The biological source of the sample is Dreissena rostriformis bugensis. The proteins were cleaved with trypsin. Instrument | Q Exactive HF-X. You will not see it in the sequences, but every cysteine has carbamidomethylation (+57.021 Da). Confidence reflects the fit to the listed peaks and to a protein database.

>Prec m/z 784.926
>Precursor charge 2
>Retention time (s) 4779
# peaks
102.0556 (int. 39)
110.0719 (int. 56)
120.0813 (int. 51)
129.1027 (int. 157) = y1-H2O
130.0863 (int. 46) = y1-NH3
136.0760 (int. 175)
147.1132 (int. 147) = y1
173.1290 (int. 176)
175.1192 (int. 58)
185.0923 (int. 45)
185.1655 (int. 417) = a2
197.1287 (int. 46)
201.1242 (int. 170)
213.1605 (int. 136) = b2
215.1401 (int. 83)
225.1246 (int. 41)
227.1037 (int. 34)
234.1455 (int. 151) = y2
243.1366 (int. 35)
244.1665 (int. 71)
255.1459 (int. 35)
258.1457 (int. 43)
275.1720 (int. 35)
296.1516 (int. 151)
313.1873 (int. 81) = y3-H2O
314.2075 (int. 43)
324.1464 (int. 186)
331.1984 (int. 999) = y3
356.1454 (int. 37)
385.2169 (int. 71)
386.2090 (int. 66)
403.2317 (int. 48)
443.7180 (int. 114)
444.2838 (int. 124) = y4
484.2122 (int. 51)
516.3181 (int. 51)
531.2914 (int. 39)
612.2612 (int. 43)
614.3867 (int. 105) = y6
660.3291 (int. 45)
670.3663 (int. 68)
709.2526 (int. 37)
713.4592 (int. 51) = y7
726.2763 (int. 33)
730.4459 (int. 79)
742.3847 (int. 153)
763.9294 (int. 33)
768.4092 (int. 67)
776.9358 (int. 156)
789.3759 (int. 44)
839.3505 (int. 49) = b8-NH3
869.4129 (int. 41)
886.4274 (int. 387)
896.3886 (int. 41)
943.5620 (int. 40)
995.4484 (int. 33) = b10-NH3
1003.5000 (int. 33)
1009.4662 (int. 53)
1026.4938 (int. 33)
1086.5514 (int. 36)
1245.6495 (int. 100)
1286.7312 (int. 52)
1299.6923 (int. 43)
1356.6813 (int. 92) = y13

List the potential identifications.
IVGDDNNQVGLIPSK
Confidence in the match: 0.90